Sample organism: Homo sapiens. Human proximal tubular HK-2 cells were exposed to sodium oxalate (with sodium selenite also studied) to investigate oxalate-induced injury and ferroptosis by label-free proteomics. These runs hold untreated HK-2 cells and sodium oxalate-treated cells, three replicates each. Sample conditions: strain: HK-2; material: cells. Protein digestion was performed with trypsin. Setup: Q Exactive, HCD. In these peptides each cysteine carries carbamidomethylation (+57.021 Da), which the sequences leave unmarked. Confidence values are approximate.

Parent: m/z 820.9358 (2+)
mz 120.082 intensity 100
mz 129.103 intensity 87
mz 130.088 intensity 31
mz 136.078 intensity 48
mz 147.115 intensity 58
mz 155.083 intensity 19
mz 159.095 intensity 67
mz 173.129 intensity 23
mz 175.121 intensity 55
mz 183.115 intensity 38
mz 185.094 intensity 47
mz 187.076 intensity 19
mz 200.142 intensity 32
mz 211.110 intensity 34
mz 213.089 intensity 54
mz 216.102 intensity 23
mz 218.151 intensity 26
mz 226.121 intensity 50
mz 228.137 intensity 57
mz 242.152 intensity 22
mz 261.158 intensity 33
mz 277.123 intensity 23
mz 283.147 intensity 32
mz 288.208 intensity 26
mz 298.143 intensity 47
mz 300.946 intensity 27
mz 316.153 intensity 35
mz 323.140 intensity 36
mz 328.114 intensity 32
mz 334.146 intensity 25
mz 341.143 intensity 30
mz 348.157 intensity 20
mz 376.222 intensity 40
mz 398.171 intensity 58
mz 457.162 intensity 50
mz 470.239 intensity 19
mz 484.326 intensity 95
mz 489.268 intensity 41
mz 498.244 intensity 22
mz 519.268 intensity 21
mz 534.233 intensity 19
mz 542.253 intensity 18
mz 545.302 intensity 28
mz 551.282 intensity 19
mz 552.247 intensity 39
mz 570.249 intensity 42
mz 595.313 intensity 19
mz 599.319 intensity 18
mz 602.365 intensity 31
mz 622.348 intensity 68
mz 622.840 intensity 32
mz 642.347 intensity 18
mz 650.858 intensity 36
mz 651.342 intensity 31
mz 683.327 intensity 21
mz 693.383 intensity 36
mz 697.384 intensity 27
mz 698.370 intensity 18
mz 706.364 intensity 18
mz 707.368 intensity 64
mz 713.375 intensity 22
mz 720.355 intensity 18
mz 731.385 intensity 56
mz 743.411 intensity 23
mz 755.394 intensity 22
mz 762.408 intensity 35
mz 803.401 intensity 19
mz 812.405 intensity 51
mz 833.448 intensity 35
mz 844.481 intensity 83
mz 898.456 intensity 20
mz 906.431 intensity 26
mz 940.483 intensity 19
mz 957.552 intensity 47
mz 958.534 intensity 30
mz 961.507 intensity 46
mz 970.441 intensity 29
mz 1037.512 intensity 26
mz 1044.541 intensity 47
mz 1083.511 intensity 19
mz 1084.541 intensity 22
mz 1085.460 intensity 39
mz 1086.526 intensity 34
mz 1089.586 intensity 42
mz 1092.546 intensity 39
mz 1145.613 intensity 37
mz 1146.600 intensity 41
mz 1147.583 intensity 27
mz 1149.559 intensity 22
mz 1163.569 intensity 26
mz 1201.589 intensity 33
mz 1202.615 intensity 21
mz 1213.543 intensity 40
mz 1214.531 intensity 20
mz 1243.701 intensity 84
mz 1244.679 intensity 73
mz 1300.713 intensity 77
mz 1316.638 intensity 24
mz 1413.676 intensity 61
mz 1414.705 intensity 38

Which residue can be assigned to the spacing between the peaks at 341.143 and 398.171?
With a residue mass of 57.021, glycine (G) matches the gap of 57.028.

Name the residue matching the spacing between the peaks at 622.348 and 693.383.
The spacing comes out at 71.035. That corresponds to alanine (A), residue mass 71.037.

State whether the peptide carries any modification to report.
No modification to report.

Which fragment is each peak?
F immonium = 120.082; y1-H2O = 129.103; y14 = 1300.713; y6 = 622.348; b4 = 398.171; y1 = 147.115; b2 = 213.089; precursor-NH3 2+ = 812.405; a2 = 185.094; y11 = 1089.586; y12 = 1146.600; y4 = 376.222; b6 = 552.247; y7 = 693.383; b3-H2O = 323.140; y14 2+ = 650.858; y2-H2O = 200.142; y1-NH3 = 130.088; b3 = 341.143; y11 2+ = 545.302; y2 = 218.151; EAF internal = 348.157; PGPGLE internal = 551.282; b6-H2O = 534.233; y14-NH3 2+ = 642.347; y15-NH3 2+ = 706.364

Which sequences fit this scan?
DPQGPGPGLEAFVSAAK
Est. probability: 0.90

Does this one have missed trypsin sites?
No missed sites.

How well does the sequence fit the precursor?
Error +22.2 ppm vs. calculated m/z 820.9176.